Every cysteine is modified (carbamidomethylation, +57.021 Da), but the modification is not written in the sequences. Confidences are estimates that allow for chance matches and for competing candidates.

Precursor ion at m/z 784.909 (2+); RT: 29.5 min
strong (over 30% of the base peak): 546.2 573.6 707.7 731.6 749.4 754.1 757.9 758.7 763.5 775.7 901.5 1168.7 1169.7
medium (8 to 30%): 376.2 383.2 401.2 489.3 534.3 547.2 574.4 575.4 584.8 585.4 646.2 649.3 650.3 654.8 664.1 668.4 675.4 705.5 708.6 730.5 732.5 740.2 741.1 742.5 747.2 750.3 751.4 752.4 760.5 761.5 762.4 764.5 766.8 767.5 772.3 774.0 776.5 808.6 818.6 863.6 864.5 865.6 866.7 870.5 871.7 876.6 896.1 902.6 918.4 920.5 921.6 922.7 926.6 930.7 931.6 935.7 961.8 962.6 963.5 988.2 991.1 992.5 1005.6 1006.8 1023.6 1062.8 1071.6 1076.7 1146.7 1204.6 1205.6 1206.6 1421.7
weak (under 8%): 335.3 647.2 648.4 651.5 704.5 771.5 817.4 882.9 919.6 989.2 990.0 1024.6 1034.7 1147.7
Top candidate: LEGTPGLILEGPCGR [99%]
PTMs: only the fixed ones | Formula: C67H113N19O22S | Theoretical neutral mass: 1567.8028 Da | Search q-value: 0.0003
Fragment annotation:
ion	m/z
y4	489.3
y5	546.2
y6	675.4
y8	901.5
y10	1071.6
y11	1168.7
y13(2+)	664.1
b4	401.2
b7	668.4
b10	1023.6
y7-NH3	771.5
b4-H2O	383.2
b7-H2O	650.3
b8-H2O	763.5
b9-H2O	876.6
b10-H2O	1005.6
precursor-H2O(2+)	775.7
y5 13C	547.2
b7-H2O 13C	651.5
b8-H2O 13C	764.5
y8 13C	902.6
b10-H2O 13C	1006.8
b10 13C	1024.6
y11 13C	1169.7

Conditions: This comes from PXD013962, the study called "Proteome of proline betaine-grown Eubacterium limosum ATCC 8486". The sample was obtained from Eubacterium limosum. Sample conditions: strain: ATCC 8486; material: cells; medium: defined medium with 50 mM proline betaine; treatment: growth substrate proline betaine. The proteins underwent trypsin digestion. Data acquired on Orbitrap Fusion. Fragments were measured at unit resolution, so match them within 0.5 m/z.